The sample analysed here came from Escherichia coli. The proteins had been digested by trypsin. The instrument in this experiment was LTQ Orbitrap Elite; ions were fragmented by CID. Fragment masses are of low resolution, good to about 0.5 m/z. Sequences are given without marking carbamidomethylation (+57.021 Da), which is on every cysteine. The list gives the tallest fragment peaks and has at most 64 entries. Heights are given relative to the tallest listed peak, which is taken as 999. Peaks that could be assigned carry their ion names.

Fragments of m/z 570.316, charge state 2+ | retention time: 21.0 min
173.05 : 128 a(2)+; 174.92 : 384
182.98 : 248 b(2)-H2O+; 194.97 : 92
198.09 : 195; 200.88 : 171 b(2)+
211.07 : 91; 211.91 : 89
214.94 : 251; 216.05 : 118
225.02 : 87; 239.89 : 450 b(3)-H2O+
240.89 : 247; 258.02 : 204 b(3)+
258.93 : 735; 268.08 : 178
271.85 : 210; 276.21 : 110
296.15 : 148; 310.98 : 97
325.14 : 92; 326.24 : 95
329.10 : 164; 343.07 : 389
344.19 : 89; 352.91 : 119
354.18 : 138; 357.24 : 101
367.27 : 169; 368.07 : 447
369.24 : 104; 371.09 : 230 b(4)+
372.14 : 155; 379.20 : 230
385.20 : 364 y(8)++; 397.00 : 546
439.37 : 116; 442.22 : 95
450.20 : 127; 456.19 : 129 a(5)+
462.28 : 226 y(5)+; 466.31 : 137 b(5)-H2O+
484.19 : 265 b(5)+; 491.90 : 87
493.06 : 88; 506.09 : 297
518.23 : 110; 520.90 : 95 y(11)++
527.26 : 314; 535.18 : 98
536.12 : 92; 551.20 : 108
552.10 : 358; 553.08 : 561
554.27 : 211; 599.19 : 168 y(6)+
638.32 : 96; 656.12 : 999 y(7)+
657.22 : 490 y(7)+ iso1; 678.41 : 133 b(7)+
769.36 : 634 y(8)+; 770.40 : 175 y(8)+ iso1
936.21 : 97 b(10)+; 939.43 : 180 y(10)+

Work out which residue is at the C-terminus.
K, that is, lysine.

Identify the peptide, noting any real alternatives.
VTGLIGHNGSGK, probability 99%

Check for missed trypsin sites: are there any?
Count: 0.

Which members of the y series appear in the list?
y5, y6, y7, y8, y10 and y11.

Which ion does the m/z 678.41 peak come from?
The identity of the m/z 678.41 peak is b(7)+: the first 7 residues (VTGLIGH), charge 1+.